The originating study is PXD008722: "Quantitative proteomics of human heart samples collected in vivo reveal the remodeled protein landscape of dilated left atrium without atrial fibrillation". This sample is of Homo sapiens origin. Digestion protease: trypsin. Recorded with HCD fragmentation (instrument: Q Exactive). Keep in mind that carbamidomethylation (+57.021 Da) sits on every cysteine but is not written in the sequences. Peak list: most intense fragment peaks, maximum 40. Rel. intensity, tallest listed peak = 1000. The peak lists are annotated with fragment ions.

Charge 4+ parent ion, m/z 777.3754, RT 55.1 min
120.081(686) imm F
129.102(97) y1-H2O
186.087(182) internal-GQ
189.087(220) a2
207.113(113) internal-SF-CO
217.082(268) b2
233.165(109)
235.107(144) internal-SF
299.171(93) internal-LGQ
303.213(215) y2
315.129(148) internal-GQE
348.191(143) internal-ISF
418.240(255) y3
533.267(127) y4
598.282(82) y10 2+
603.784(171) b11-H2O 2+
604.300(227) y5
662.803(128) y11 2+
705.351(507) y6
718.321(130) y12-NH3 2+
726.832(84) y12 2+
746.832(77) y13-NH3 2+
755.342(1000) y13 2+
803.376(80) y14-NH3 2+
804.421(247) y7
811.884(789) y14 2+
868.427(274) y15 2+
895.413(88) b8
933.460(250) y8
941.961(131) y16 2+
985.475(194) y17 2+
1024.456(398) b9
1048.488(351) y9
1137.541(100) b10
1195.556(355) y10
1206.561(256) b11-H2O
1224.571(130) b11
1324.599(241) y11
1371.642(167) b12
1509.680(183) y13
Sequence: SESTFKNTEISFILGQEFDEVTADDRK
Match confidence: confident
Mods: none; Formula: C135H208N34O50; Theoretical neutral mass: 3105.4779 Da; Matched intensity: 99%; Cleavages seen: 19 of 26; From protein: Fatty acid-binding protein, adipocyte (FABP4, P15090); Location: 54-80; Protein's organism: Homo sapiens; Observed mass: 3105.472 Da